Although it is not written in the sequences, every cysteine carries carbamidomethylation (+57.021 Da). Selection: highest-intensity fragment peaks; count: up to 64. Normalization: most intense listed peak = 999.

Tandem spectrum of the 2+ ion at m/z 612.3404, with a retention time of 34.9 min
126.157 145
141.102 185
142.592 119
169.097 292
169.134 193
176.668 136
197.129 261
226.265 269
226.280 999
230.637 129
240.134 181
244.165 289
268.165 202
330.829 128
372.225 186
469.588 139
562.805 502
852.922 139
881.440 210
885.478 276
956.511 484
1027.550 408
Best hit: VPAAGSAANIQPK (confidence 99%)
Modifications: none | Formula: C53H90N16O17 | Error: -0.6 ppm | Stretches of unproven order: G5-I10, P12-K13
Ions assigned:
* 244.165 = y(2)
* 372.225 = y(3)
* 885.478 = y(9)
* 956.511 = y(10)
* 1027.550 = y(11)
* 562.805 = y(12)++
* 197.129 = b(2)
* 268.165 = b(3)
* 169.134 = a(2)
* 141.102 = int PA-CO
* 169.097 = int PA
* 240.134 = int PAA

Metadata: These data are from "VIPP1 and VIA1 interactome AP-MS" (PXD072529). Species in the dataset: Synechocystis sp. PCC 6803 and Chlamydomonas reinhardtii. Enzymatic digestion was performed using trypsin. Acquired with HCD fragmentation.